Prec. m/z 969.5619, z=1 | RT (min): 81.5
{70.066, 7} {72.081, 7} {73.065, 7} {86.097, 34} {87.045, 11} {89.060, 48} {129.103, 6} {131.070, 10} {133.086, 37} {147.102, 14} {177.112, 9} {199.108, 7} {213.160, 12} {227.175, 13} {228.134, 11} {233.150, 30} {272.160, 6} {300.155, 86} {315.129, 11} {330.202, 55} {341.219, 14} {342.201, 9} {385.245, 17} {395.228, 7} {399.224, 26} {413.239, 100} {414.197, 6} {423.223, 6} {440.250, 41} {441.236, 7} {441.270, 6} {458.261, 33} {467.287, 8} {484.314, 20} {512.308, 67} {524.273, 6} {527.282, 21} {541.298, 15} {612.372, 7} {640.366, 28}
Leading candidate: ADILVQPTL (confidence 98%)
Chemical formula: C44H76N10O14
Theoretical neutral mass: 968.5542 Da
Cleavages seen: 5 of 8
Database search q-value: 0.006
Protein's organism: Homo sapiens
Residues whose order the peaks leave open: A1-I3, T8-L9
Matched peaks: y2 (233.150), y3 (330.202), y4 (458.261), b3 (300.155), b4 (413.239), b5 (512.308), b6 (640.366), y4-H2O (440.250), y4-NH3 (441.236), b4-H2O (395.228), a3 (272.160), a4 (385.245), a5 (484.314), a6 (612.372), internal PT (199.108), internal LV (213.160), internal IL (227.175), internal VQ (228.134), internal LVQ (341.219), internal DIL (342.201), internal DILV (441.270), imm P (70.066), imm V (72.081), imm L/I (86.097)

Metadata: Sample organism: Homo sapiens. Experimental condition: strain: HMy2.C1R transfected with HLA-B*40:02; material: B lymphoblastoid cells; extract: HLA class I-bound peptides (W6/32 immunoaffinity, acid elution). The workflow contained no protease digestion step. For these measurements the instrument was Q Exactive and fragmentation was done by HCD.